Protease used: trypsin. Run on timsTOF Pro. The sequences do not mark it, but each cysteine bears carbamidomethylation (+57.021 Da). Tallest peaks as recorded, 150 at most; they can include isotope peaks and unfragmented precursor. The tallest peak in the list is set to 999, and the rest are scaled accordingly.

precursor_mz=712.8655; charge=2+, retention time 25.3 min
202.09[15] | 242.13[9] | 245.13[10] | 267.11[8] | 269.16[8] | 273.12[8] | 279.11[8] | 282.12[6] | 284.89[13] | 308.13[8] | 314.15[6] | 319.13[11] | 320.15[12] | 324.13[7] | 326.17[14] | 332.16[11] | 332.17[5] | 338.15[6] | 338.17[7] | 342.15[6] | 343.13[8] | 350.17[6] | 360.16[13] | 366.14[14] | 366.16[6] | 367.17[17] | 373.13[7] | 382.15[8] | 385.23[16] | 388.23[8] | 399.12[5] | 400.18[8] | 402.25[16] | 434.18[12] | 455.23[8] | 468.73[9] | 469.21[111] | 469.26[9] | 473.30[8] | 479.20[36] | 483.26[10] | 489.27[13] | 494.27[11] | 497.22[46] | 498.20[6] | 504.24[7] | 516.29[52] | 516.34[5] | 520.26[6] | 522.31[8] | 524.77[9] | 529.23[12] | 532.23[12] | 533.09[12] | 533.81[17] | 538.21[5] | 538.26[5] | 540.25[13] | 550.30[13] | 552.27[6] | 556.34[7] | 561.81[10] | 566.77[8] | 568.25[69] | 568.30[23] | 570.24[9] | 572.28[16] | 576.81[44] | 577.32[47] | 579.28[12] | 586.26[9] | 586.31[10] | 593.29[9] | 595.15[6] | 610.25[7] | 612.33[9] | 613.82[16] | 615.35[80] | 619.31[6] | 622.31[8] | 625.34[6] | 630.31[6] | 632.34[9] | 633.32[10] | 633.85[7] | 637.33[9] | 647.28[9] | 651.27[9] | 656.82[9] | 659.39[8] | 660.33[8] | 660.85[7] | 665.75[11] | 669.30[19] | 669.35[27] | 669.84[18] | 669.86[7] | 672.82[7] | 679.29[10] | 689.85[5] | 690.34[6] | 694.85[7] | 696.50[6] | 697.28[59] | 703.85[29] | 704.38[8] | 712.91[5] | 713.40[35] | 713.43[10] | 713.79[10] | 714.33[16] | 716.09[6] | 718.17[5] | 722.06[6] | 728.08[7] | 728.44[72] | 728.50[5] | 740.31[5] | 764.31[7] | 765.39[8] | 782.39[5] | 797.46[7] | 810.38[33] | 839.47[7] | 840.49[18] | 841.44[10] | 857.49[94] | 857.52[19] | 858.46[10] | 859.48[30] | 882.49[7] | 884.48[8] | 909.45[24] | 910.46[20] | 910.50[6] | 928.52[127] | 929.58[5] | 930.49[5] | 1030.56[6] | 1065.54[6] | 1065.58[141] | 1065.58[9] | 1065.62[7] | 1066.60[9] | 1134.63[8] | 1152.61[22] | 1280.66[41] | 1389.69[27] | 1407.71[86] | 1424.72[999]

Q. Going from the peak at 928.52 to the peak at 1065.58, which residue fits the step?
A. The spacing of 137.06 matches histidine (H), whose residue mass is 137.06.

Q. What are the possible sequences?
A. SGGASHAELVNNLR
Estimated probability: 99%

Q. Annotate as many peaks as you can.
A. precursor (1424.72); y9 (1065.58); y8 (928.52); a6 (469.21); y7 (857.49); y5 (615.35); y6 (728.44); b7 (568.25); b8 (697.28); y4 (516.29); b6 (497.22); y10²⁺ (576.81); y12 (1280.66); b6-H2O (479.20); b9 (810.38); precursor-H2O²⁺ (703.85); y13²⁺ (669.35); b10 (909.45); y10-NH3²⁺ (568.30); y10 (1152.61); a8 (669.30); ASHA internal (367.17); y3 (402.25); y3-NH3 (385.23); a7 (540.25); b5 (360.16); b8-H2O (679.29); a4 (245.13); y9-NH3²⁺ (524.77); y11²⁺ (612.33); y12-NH3²⁺ (632.34); b10²⁺ (455.23); b4 (273.12); y13-NH3²⁺ (660.85); y7-H2O (839.47); HAE internal (338.15); b5-H2O (342.15); y8-H2O (910.50)

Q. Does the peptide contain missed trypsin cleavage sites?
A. Missed sites: 0.